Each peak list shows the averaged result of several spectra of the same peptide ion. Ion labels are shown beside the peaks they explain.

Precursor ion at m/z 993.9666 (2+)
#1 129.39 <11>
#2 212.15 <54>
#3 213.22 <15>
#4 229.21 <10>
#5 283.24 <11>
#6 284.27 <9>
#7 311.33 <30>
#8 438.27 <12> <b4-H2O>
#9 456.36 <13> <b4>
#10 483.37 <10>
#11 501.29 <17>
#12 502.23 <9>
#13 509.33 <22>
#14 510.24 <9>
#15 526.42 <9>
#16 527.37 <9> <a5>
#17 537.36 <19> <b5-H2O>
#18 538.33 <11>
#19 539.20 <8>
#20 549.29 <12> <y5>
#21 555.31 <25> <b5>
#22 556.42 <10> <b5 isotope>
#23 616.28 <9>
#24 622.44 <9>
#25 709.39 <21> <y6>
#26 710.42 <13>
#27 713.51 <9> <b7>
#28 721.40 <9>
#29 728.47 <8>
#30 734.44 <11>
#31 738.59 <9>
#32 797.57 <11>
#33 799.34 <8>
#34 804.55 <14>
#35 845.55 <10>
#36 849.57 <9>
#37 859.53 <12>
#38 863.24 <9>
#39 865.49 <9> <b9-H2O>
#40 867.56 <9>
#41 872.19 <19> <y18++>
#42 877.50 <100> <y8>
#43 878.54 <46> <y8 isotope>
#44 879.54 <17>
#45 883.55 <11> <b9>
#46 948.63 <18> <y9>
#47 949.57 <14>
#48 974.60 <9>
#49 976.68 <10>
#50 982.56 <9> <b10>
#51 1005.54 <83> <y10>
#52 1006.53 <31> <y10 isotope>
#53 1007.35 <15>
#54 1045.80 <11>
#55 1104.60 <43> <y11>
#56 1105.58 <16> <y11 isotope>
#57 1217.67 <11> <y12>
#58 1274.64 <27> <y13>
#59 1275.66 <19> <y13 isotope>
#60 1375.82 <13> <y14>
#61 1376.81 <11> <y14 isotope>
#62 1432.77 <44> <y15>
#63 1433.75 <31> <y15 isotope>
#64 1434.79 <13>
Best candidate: EDPNVGTGLVGAPAC(cam)GDVMK 0.99
Mods: carbamidomethylation on C15; Formula: C82H135N23O30S2; Intensity explained: 59%

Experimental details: The origin of the sample is Zea mays. Ions fragmented via HCD. Fragment masses are of low resolution, good to about 0.5 m/z.